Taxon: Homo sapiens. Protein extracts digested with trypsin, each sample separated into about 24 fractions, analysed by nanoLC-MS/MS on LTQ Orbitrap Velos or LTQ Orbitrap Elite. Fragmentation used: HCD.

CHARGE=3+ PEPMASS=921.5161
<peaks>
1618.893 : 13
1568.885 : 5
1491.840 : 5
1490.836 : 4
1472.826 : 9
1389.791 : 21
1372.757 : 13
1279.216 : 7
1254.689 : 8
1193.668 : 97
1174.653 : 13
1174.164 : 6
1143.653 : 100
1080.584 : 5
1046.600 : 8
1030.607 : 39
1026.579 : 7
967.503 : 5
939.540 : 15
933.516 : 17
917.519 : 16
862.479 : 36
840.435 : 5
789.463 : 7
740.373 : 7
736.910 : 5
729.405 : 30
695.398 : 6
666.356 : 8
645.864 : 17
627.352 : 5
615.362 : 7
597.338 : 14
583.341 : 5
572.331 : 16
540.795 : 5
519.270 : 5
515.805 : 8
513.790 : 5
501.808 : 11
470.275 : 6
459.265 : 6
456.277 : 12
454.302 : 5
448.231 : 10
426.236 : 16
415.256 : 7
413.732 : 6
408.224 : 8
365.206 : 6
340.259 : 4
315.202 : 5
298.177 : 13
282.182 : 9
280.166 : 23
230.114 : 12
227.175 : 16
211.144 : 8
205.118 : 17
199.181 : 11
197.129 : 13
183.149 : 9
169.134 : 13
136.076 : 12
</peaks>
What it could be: {"LLLNPTHQIYPVTQPLAPVHNPISV selected as M+1": 0.90}
Calculated mass: 2760.5327 Da; Bond coverage: 17 of 24; Protein match: Beta-casein (CSN2, P05814); Organism: Homo sapiens; Precursor neutral mass: 2761.526 Da (M+1 peak)
What each peak is:
immonium Y: 136.076
internal PV-CO: 169.134
internal PL-CO: 183.149
internal PV: 197.129
a2: 199.181
y2: 205.118
internal PL: 211.144
b2: 227.175
internal TQ: 230.114
internal PVT-H2O: 280.166
internal PLA: 282.182
internal PVT: 298.177
b3: 340.259
y4: 415.256
internal LNPT: 426.236
internal PVHN: 448.231
b4: 454.302
b8²⁺: 459.265
b9²⁺: 515.805
y11²⁺: 572.331
b10²⁺: 597.338
internal PLAPVH: 615.362
y12-H2O²⁺: 627.352
b11²⁺: 645.864
y6: 666.356
b12²⁺: 695.398
b13-H2O²⁺: 736.910
internal PTHQIY: 740.373
b7: 789.463
y8: 862.479
b8: 917.519
y9: 933.516
b9: 1030.607
y10: 1046.600
y11: 1143.653
b10: 1193.668
y12-NH3: 1254.689
b23²⁺: 1279.216
y13: 1372.757
b12: 1389.791
b13-H2O: 1472.826
b13: 1490.836
b13+i: 1491.840
y15: 1568.885
b14: 1618.893